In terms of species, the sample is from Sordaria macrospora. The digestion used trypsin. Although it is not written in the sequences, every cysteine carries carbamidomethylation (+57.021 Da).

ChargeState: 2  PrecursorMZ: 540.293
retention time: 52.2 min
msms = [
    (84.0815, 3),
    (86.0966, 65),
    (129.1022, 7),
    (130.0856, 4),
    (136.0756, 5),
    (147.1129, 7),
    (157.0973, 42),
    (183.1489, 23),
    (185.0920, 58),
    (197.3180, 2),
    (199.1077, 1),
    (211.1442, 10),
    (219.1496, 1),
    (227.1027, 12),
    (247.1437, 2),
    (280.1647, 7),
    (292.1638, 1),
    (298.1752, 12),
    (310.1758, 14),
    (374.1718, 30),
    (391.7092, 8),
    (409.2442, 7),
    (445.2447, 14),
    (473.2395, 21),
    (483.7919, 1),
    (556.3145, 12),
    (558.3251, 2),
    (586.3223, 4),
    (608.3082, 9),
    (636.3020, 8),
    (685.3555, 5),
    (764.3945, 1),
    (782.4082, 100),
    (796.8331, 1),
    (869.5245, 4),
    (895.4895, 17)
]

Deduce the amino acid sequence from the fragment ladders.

The neutral mass calculated from the precursor m/z 540.293 and charge 2+ is 1078.571 Da.

y series, C-terminal end first, starting from the mass of water plus a proton (19.018):
y1 147.1129: +128.0951 = K
y2 310.1758: +163.0629 = Y
y3 409.2442: +99.0684 = V
y4 556.3145: +147.0703 = F
y5 685.3555: +129.0410 = E
y6 782.4082: +97.0527 = P
y7 895.4895: +113.0813 = L/I
Spacing between the final y ion and MH+: 184.09 = a gap that fits P + S (order open)

We read the b series from the N-terminus, starting from a proton (1.007):
b2 185.0920: +184.0847 = a gap that fits P + S (order open)
b3 298.1752: +113.0832 = L/I

Putting the steps together: <184.0847>LPEFVYK. This is not a full sequence. Each L may be isoleucine.

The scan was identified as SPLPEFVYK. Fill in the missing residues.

184.0847 = SP (calculated 184.085)
The whole peptide comes to 1078.570 Da, against 1078.571 measured.

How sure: 99%
Explained peaks: 147.11 (y1), 310.18 (y2), 409.24 (y3), 556.31 (y4), 685.36 (y5), 782.41 (y6), 391.71 (y6^2), 895.49 (y7), 185.09 (b2), 298.18 (b3), 129.10 (y1-H2O), 130.09 (y1-NH3), 292.16 (y2-H2O), 764.39 (y6-H2O), 280.16 (b3-H2O), 157.10 (a2), 183.15 (PL-CO internal), 199.11 (PE-CO internal), 211.14 (PL internal), 219.15 (FV-CO internal), 227.10 (PE internal), 247.14 (FV internal), 374.17 (PEF internal), 473.24 (PEFV internal), 636.30 (PEFVY internal), 84.08 (imm K-NH3), 86.10 (imm L/I), 136.08 (imm Y)